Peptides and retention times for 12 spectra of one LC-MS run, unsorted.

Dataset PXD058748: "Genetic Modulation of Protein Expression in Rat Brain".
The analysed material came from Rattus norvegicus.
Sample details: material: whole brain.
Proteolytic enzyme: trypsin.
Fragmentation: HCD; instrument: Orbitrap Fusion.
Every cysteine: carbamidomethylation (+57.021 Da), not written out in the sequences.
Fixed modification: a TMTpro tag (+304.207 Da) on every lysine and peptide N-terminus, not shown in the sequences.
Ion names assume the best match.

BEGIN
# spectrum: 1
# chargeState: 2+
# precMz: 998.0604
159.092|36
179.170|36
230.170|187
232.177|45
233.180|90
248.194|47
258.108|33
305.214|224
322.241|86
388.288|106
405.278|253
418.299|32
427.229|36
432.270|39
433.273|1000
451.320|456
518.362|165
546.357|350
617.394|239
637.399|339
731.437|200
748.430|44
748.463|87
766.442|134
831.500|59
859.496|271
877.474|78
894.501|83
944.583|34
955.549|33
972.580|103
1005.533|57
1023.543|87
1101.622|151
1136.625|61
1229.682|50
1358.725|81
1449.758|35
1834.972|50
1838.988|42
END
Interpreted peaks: [(433.273, "b1"), (451.320, "y1"), (546.357, "b2"), (637.399, "y2"), (859.496, "b5"), (405.278, "a1"), (617.394, "b3"), (305.214, "whole tag"), (731.437, "b4"), (518.362, "a2"), (1101.622, "b7"), (766.442, "y3"), (972.580, "b6"), (1023.543, "y5"), (894.501, "y4"), (1358.725, "b9"), (877.474, "y4-NH3"), (1136.625, "y6"), (831.500, "a5"), (1005.533, "y5-H2O"), (1229.682, "b8"), (748.430, "y3-H2O"), (159.092, "W immonium"), (427.229, "int(IANQ)"), (1449.758, "y9"), (944.583, "a6"), (955.549, "b6-NH3"), (258.108, "int(EQ)")]
Proposed peptide: QIANQLEQEWK, 99%
tR = 62.3 min

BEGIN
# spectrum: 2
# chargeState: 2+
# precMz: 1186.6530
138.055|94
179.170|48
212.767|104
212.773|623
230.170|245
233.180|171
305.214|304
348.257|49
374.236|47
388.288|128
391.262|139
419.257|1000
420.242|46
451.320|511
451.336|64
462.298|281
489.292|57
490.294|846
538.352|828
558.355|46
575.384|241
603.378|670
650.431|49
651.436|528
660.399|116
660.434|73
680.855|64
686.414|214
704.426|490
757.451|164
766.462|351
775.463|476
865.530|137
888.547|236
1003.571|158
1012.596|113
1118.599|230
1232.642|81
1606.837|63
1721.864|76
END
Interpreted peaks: [(419.257, "b1"), (490.294, "b2"), (538.352, "y2"), (603.378, "b3"), (651.436, "y3"), (451.320, "y1"), (704.426, "b4"), (775.463, "b5"), (766.462, "y4"), (305.214, "whole tag"), (462.298, "a2"), (575.384, "a3"), (888.547, "b6"), (1118.599, "b8"), (686.414, "b4-H2O"), (757.451, "b5-H2O"), (1003.571, "b7"), (391.262, "a1"), (865.530, "y5"), (1012.596, "y6"), (1232.642, "b9"), (1721.864, "b13"), (1606.837, "b12")]
Proposed peptide: NALTALDDNQFVDISK, 99%
tR = 77.6 min

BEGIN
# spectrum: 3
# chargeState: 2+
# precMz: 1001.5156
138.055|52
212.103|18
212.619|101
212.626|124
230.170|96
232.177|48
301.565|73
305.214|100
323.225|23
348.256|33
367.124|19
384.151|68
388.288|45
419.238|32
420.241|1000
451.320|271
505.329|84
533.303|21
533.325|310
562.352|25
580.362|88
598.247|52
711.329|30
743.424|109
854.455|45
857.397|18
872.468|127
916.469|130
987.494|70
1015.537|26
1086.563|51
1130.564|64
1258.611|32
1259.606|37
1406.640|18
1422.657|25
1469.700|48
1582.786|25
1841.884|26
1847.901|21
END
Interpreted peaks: [(420.241, "b1"), (533.325, "b2"), (451.320, "y1"), (916.469, "b6"), (872.468, "y4"), (743.424, "y3"), (305.214, "whole tag"), (580.362, "y2"), (505.329, "a2"), (987.494, "y5"), (384.151, "int(PNGD)"), (1130.564, "b8"), (598.247, "int(PNGDVD)"), (1086.563, "y6"), (1469.700, "y10"), (854.455, "y4-H2O"), (1259.606, "b9"), (1258.611, "y8"), (1015.537, "b7"), (1582.786, "y11"), (1422.657, "b10"), (562.352, "y2-H2O"), (212.103, "int(PN)")]
Proposed peptide: DLPNGDVDEYEK, 99%
tR = 42.8 min

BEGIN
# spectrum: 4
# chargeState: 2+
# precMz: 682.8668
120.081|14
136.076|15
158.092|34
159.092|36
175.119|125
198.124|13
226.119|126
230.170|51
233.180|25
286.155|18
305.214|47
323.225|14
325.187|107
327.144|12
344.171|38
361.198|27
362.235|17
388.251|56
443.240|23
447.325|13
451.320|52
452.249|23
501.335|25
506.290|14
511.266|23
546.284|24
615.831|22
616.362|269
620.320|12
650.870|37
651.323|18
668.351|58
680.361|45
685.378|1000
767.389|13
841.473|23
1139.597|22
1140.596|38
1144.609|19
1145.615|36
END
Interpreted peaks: [(685.378, "y5"), (616.362, "b3-CH4SO"), (226.119, "int(PQ)"), (175.119, "y1"), (325.187, "int(PQV)"), (668.351, "y5-NH3"), (305.214, "whole tag"), (680.361, "b3"), (344.171, "y2-NH3"), (650.870, "precursor-CH4SO²⁺"), (159.092, "W immonium"), (158.092, "y1-NH3"), (361.198, "y2"), (501.335, "b2-CH4SO"), (443.240, "y3-NH3"), (841.473, "b5-CH4SO"), (452.249, "b1"), (511.266, "int(PQVW)"), (286.155, "y4-NH3²⁺"), (198.124, "int(PQ-CO)")]
Proposed peptide: M[Oxidation]LDPQVWR, 90%
tR = 45.4 min

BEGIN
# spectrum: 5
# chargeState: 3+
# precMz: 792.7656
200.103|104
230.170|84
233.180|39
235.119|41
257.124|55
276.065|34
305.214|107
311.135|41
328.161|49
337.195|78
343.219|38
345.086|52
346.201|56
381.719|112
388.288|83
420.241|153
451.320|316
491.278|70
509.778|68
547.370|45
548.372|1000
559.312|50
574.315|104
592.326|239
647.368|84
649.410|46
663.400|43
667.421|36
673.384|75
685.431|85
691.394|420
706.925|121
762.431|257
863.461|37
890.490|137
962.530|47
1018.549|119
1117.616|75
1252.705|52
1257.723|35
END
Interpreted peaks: [(548.372, "y2"), (691.394, "b4"), (451.320, "y1"), (762.431, "b5"), (592.326, "b3"), (420.241, "b1"), (890.490, "b6"), (1018.549, "b7"), (305.214, "whole tag"), (574.315, "b3-H2O"), (200.103, "int(AQ)"), (685.431, "y3"), (1117.616, "b8"), (673.384, "b4-H2O"), (491.278, "b2"), (257.124, "int(QQ)"), (328.161, "int(AQQ)"), (663.400, "a4"), (235.119, "int(HP)"), (343.219, "y3²⁺"), (667.421, "y3-H2O"), (276.065, "int(CD)")]
Proposed peptide: DATVAQQVLCDSVHPK, 99%
tR = 54.8 min

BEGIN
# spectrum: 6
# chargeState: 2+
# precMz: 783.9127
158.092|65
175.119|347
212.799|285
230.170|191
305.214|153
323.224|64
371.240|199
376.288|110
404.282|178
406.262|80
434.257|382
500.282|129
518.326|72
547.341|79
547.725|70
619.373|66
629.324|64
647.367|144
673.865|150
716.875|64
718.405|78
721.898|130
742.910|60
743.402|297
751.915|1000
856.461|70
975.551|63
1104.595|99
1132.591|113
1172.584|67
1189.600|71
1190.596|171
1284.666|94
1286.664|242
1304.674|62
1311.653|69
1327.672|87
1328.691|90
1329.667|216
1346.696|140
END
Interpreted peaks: [(751.915, "precursor-CH4SO²⁺"), (175.119, "y1"), (371.240, "y3-CH4SO"), (404.282, "b1"), (305.214, "whole tag"), (647.367, "b3"), (500.282, "y4-CH4SO"), (1132.591, "b7"), (376.288, "a1"), (1104.595, "a7"), (718.405, "b4"), (518.326, "b2"), (856.461, "y7-CH4SO"), (619.373, "a3"), (158.092, "y1-NH3"), (629.324, "y5-CH4SO")]
Proposed peptide: VNEAREELM[Oxidation]R, 99%
tR = 17.9 min

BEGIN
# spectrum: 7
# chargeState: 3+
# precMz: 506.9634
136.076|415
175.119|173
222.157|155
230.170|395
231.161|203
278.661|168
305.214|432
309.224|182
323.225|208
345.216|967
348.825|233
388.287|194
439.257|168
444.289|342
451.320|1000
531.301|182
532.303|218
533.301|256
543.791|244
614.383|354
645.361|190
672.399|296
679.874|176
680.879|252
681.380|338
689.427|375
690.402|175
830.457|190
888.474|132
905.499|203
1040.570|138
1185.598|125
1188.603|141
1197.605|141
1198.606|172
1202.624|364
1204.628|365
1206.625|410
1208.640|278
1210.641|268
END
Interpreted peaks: [(451.320, "y1"), (345.216, "b3²⁺"), (305.214, "whole tag"), (136.076, "Y immonium"), (689.427, "b3"), (614.383, "y2"), (672.399, "b3-NH3"), (231.161, "b1²⁺"), (905.499, "b5"), (830.457, "y4"), (888.474, "b5-NH3")]
Proposed peptide: RLDSEYK, 95%
tR = 17.6 min

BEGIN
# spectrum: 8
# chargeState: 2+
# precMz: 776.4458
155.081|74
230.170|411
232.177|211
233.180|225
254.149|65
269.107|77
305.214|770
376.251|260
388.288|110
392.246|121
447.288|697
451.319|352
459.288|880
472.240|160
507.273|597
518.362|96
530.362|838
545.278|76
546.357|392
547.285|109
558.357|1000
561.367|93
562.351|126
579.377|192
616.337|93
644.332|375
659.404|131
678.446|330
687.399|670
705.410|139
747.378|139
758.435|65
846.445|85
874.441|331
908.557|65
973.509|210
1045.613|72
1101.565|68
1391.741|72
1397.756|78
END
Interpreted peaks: [(305.214, "whole tag"), (507.273, "b2"), (644.332, "b3"), (451.319, "y1"), (874.441, "b5"), (678.446, "y3"), (973.509, "b6"), (579.377, "y2"), (562.351, "y2-NH3"), (392.246, "b1"), (616.337, "a3"), (561.367, "y2-H2O"), (846.445, "a5"), (1045.613, "y6"), (1101.565, "b7"), (908.557, "y5")]
Proposed peptide: SDHMVVQK, 99%
tR = 18.9 min

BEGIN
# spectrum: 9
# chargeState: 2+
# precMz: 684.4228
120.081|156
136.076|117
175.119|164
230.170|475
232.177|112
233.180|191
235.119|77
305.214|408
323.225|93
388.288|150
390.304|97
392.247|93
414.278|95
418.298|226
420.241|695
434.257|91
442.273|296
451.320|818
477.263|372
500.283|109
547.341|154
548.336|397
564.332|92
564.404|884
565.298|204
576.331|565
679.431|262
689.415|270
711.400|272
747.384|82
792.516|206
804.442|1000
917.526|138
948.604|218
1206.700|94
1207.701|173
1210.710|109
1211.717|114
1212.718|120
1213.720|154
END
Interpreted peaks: [(804.442, "b5"), (564.404, "y2"), (451.320, "y1"), (420.241, "b1"), (576.331, "b3"), (305.214, "whole tag"), (548.336, "a3"), (477.263, "b2"), (689.415, "b4"), (679.431, "y3"), (948.604, "y6"), (792.516, "y4"), (917.526, "b6"), (392.247, "a1")]
Proposed peptide: DGVLDLK, 99%
tR = 52.8 min

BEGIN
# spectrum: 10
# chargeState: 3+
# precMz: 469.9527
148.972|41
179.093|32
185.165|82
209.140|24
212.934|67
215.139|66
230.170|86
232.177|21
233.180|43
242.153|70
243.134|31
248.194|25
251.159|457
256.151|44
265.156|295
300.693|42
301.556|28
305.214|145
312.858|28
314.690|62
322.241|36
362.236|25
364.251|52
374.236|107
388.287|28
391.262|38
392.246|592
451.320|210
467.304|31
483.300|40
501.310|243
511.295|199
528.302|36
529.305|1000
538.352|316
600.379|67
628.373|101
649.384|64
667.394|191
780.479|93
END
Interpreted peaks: [(529.305, "b2"), (392.246, "b1"), (538.352, "y2"), (265.156, "b2²⁺"), (501.310, "a2"), (451.320, "y1"), (511.295, "b2-H2O"), (667.394, "y3"), (305.214, "whole tag"), (628.373, "b3"), (780.479, "y4"), (600.379, "a3"), (215.139, "int(IE-CO)"), (649.384, "y3-H2O"), (314.690, "b3²⁺"), (364.251, "a1"), (256.151, "b2-H2O²⁺"), (243.134, "int(IE)")]
Proposed peptide: SHVIESK, 99%
tR = 13.5 min

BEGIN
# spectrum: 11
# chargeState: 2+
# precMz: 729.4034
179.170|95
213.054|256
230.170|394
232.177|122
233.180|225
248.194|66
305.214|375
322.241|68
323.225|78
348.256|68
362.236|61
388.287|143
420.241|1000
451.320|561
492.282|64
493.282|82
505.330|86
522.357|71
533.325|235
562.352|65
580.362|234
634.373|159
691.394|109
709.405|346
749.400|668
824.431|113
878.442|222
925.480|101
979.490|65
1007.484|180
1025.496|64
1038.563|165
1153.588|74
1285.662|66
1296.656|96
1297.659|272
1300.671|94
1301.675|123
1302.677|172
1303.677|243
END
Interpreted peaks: [(420.241, "b1"), (749.400, "b4"), (451.320, "y1"), (305.214, "whole tag"), (709.405, "y3"), (533.325, "b2"), (580.362, "y2"), (878.442, "b5"), (1007.484, "b6"), (1038.563, "y6"), (634.373, "b3"), (824.431, "y4"), (691.394, "y3-H2O"), (925.480, "y5"), (505.330, "a2"), (562.352, "y2-H2O"), (979.490, "a6")]
Proposed peptide: DLTDEEK, 99%
tR = 25.0 min

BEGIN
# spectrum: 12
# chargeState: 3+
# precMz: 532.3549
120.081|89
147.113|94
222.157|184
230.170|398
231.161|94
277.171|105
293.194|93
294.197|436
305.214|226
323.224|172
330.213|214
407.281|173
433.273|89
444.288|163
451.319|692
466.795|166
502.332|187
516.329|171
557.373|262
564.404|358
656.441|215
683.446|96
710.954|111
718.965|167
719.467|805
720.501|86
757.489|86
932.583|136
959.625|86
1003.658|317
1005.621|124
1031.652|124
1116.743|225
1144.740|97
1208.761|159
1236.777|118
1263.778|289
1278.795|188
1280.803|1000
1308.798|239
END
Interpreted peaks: [(451.319, "y1"), (564.404, "y2"), (1003.658, "a7"), (557.373, "b2-NH3"), (305.214, "whole tag"), (1116.743, "a8"), (656.441, "b3-NH3"), (516.329, "b7²⁺"), (466.795, "b6²⁺"), (932.583, "b6"), (1031.652, "b7"), (1144.740, "b8"), (231.161, "b1²⁺"), (757.489, "b4-NH3")]
Proposed peptide: RLVTTGVLK, 99%
tR = 40.8 min